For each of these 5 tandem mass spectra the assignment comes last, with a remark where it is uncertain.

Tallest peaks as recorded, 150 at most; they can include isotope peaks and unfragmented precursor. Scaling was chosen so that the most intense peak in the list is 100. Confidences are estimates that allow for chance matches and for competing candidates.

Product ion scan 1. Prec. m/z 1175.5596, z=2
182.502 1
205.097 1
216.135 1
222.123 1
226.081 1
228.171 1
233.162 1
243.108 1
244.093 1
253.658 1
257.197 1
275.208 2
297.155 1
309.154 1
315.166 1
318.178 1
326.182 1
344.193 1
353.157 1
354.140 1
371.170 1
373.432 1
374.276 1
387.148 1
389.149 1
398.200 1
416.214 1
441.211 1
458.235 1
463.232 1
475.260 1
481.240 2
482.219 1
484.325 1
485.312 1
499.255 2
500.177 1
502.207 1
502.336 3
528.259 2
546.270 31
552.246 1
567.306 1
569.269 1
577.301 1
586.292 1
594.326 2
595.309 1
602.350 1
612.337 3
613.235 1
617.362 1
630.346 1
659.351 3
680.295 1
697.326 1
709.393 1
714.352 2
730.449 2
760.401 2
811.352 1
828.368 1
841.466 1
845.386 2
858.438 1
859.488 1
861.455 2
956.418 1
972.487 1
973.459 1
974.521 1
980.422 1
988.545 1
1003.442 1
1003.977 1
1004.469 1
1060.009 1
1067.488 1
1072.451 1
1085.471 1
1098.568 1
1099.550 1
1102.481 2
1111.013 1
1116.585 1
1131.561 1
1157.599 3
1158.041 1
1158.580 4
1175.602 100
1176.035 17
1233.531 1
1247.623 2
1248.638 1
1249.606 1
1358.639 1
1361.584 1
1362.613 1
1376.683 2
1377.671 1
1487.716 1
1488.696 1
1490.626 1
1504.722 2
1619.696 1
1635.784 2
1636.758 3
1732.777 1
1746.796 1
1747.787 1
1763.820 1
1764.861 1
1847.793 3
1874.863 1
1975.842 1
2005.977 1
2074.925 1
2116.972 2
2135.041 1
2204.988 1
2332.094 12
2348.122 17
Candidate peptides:
- SKQNQQMQEMQEELDQVKK picked at isotope +1, probability 0.99
PTMs: none
Measured neutral mass: 2349.105 Da (M+1 peak)
Fragment annotation:
502.336,y4
1847.793,b15
275.208,y2
2116.972,y17-NH3
1504.722,y12
730.449,y6
1635.784,y13
1247.623,y10
714.352,b6
845.386,b7
1376.683,y11
1102.481,b9
617.362,y5
485.312,y4-NH3
1233.531,b10
1116.585,y9
344.193,b3
1763.820,y14
988.545,y8
1490.626,b12
374.276,y3
697.326,b6-NH3
216.135,b2
458.235,b4
973.459,b8
569.269,b5-NH3
859.488,y7
1746.796,y14-NH3
1067.488,y17^2
956.418,b8-NH3
1131.561,y18^2
1747.787,y14-NH3 isotope
1361.584,b11
1487.716,y12-NH3
586.292,b5
484.325,y4-H2O
389.149,int(MQE)
2074.925,b17
326.182,b3-H2O
1619.696,b13
1085.471,b9-NH3
441.211,b4-NH3
502.207,int(NQQM)
1099.550,y9-NH3
828.368,b7-NH3
1874.863,y15-NH3
1098.568,y9-H2O
1732.777,b14
1975.842,b16
841.466,y7-H2O
1358.639,y11-H2O
371.170,int(QNQ)
257.197,y2-H2O
387.148,int(QEE)

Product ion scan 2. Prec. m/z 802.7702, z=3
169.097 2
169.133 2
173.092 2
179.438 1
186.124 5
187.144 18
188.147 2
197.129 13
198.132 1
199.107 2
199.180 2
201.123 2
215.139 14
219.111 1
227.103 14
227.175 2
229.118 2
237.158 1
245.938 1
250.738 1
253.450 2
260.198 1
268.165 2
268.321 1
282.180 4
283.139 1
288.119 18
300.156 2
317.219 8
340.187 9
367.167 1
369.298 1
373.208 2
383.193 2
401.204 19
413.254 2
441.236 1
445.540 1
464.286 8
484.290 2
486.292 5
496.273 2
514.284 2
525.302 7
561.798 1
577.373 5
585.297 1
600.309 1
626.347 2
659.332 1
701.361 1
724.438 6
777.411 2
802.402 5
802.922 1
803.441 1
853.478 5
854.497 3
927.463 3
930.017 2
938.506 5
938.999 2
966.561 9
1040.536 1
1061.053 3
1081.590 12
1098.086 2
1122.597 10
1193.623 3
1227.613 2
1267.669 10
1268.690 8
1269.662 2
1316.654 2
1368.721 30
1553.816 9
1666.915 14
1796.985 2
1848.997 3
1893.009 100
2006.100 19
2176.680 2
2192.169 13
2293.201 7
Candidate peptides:
- LTADLPELK(cam)TWDLEFLFGIK, probability 0.60
- LTADLPE(cam)LKTWDLEFLFGIK, probability 0.10
Localization is not certain.
Measured neutral mass: 2405.289 Da
Fragment annotation, taking the likeliest candidate:
1893.009,y15
1368.721,y11
2006.100,y16
401.204,b4
187.144,a2
288.119,int(TAD)
215.139,b2
1666.915,y13
227.103,int(PE)
2192.169,y18
197.129,b2-H2O
1081.590,y9
1122.597,b10-NH3
1267.669,y10
340.187,int(LPE)
966.561,y8
1553.816,b13
317.219,y3
464.286,y4
2293.201,y19
525.302,int(PELK(cam))
724.438,y6
577.373,y5
938.506,y15-NH3^2
853.478,b8
486.292,a5
1061.053,y17^2
777.411,b13^2
626.347,int(PELK(cam)T)
268.165,b3-H2O
173.092,int(TA)
229.118,int(DL)
383.193,b4-H2O
201.123,int(DL-CO)
496.273,b5-H2O
514.284,b5
188.147,a2 isotope
300.156,int(ADL)
373.208,a4
199.107,int(PE-CO)
561.798,b10-NH3^2
260.198,y2
198.132,b2-H2O isotope

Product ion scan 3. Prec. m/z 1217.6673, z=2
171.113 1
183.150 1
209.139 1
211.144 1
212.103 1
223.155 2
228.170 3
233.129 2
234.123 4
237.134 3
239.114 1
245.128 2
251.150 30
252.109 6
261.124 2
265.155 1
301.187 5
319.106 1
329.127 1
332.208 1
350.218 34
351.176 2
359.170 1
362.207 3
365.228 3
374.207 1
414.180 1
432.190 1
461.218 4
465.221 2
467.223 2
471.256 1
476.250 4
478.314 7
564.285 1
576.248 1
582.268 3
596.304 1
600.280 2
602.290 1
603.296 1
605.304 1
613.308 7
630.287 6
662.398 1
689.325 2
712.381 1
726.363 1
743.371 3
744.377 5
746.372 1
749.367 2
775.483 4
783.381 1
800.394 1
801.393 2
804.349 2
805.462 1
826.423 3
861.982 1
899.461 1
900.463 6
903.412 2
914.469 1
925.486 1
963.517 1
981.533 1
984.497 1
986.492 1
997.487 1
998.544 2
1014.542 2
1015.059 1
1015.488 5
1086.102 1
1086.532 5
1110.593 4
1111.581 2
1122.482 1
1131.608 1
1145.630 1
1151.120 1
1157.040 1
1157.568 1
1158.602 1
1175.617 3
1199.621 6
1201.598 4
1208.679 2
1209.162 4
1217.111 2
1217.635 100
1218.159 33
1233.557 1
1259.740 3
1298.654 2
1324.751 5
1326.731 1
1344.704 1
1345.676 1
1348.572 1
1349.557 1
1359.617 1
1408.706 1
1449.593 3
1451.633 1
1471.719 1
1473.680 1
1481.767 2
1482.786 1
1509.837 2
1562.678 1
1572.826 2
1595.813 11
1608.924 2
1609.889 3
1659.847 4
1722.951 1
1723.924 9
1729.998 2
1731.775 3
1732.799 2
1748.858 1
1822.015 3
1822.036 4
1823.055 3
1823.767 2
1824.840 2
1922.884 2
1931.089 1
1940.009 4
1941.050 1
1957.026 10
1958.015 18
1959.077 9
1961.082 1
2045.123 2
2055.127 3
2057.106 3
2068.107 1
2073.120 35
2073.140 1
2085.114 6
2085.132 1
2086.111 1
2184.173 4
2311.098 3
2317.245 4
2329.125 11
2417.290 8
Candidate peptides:
- LHVKPSISTFTLGQVNVHNPFV, probability 0.99
PTMs: none
Precursor error: +1.3 ppm
Measured neutral mass: 2433.320 Da
Fragment annotation:
2073.120,b19
350.218,b3
251.150,b2
1958.015,y18 isotope
1957.026,y18
1959.077,b18
613.308,y5
478.314,b4
2085.114,y19
252.109,int(HN)
1324.751,b12
1659.847,y15
1209.162,precursor-NH3^2
476.250,y4
775.483,b7
2317.245,b21
2184.173,y20
1940.009,y18-NH3
362.207,y3
826.423,y7
228.170,int(VK)
2055.127,b19-H2O
1822.015,b17
237.134,int(HV)
365.228,int(HVK)
223.155,a2
2045.123,a19
465.221,int(NVHN)
1608.924,b15
351.176,int(NVH)
1572.826,y14
1509.837,b14
245.128,int(PF)
1941.050,b18-H2O
1931.089,a18
2086.111,y19 isotope
212.103,int(NP)
171.113,int(LG)
332.208,b3-H2O
2068.107,y19-NH3
265.155,y2
1722.951,b16
359.170,int(NPF)
662.398,b6
925.486,y8
209.139,int(HV-CO)
712.381,y6
861.982,b16^2

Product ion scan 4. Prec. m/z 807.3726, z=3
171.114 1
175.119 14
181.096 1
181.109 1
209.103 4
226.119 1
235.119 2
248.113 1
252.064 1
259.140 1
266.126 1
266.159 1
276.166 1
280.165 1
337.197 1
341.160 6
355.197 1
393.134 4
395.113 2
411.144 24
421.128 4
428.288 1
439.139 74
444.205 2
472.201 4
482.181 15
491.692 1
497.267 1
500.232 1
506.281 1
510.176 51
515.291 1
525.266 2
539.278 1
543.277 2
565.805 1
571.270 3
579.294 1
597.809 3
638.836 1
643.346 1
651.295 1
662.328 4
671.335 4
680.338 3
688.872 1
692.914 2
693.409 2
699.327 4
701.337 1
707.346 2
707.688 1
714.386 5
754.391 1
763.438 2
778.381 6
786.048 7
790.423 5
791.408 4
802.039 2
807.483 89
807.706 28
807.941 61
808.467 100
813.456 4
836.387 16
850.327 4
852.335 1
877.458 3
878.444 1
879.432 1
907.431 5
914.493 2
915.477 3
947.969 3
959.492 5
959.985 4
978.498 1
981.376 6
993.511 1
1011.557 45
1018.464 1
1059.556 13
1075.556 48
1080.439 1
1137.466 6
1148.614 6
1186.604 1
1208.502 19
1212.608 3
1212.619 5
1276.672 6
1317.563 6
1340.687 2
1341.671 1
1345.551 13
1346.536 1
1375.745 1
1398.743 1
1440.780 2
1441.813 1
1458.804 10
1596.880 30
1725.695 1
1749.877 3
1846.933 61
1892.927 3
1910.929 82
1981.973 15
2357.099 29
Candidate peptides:
- C(pyrocam)GTHAPGWMVGAHPTVAQGM(ox)VTR, probability 0.70
Measured neutral mass: 2419.096 Da
Fragment annotation:
1910.929,y18
439.139,b4
1846.933,y18-CH4SO
510.176,b5
1075.556,y10
1011.557,y10-CH4SO
411.144,a4
1208.502,b12
482.181,b9-H2O^2
1981.973,y19
175.119,y1
1345.551,b13
341.160,int(PGW)
1276.672,y13-CH4SO
778.381,y7
1317.563,a13
1148.614,y11-CH4SO
981.376,b9
1137.466,b11
714.386,y7-CH4SO
907.431,y17^2
1212.619,y11
472.201,int(PGWM)
662.328,y13-NH3^2
850.327,b8
209.103,int(HA)
421.128,b4-H2O
813.456,y8-CH4SO
571.270,int(PGWMV)
877.458,y8
597.809,y11-H2O^2
1892.927,y18-H2O
1749.877,y17-CH4SO
707.346,y6
235.119,int(HP)
1340.687,y13
1375.745,y14-CH4SO
978.498,y9
1080.439,b10
181.109,int(HA-CO)
276.166,y2
259.140,y2-NH3
226.119,int(APG)
266.126,int(GAH)
171.114,int(VA)
579.294,y5
515.291,y5-CH4SO

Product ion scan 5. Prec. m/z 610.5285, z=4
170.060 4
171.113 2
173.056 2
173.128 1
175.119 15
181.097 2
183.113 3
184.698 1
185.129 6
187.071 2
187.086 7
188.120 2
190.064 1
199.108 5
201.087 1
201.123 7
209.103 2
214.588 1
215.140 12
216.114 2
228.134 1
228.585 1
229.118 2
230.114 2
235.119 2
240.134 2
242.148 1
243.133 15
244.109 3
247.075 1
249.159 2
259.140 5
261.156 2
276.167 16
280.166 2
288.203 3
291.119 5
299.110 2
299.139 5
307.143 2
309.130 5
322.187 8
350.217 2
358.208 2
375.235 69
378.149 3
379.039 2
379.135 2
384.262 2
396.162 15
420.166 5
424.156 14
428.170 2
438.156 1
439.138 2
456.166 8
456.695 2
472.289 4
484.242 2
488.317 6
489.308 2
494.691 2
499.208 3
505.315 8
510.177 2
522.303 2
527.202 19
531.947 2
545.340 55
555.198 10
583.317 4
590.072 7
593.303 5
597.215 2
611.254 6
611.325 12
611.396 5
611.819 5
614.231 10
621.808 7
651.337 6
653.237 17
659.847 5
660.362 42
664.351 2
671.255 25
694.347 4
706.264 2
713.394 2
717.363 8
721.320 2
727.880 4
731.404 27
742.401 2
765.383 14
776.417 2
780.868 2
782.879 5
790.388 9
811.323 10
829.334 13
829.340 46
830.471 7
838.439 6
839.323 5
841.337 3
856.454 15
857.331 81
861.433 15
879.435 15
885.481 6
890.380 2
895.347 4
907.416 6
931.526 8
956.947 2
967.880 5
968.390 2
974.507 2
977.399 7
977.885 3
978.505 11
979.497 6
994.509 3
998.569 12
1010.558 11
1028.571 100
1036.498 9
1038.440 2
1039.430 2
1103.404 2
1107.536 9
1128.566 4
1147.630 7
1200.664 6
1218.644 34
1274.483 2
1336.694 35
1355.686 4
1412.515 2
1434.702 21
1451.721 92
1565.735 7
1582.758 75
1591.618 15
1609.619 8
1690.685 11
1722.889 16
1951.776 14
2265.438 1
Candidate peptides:
- C(cam)GTHASGWMDGNHPTVADGIVTR, probability 0.75
Measured neutral mass: 2438.085 Da
Fragment annotation:
1028.571,y10
1451.721,y14
857.331,b8
1582.758,y15
375.235,y3
545.340,y5
829.340,a8
660.362,y6
1336.694,y13
731.404,y7
671.255,b7
1434.702,y14-NH3
527.202,b5
276.167,y2
1591.618,b15-H2O
175.119,y1
1951.776,b19
424.156,int(DGNH)
1010.558,y10-H2O
1690.685,b16-H2O
614.231,b6
1609.619,b15
717.363,y14-H2O^2
931.526,y9
456.166,b4
1565.735,y15-NH3
830.471,y8
201.123,int(TV)
488.317,y4
309.130,int(GNH)
839.323,b8-H2O
967.880,b19-NH3^2
782.879,y15-H2O^2
420.166,b8-H2O^2
259.140,y2-NH3
659.847,y13-H2O^2
199.108,int(PT)
583.317,y11^2
499.208,a5
244.109,int(GW)
183.113,int(TV-H2O)
713.394,y7-H2O
209.103,int(HA)
494.691,b9^2
358.208,y3-NH3
235.119,int(HP)
173.056,int(DG)
181.097,int(PT-H2O)
171.113,int(VA)
706.264,b13^2
1103.404,b10
428.170,a4
216.114,int(GW-CO)
484.242,int(PTVAD)
956.947,y18^2
968.390,b19-NH3^2 isotope
188.120,y3^2
187.071,int(AD)
247.075,int(MD)
173.128,int(TV-CO)
228.585,b4^2
438.156,b4-H2O
190.064,a2

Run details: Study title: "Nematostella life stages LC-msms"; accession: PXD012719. The sample derives from Nematostella vectensis. Proteolytic enzyme: trypsin. The instrument used was Q Exactive. Multiply charged fragments may be listed at their singly charged m/z, since the data were charge-deconvoluted.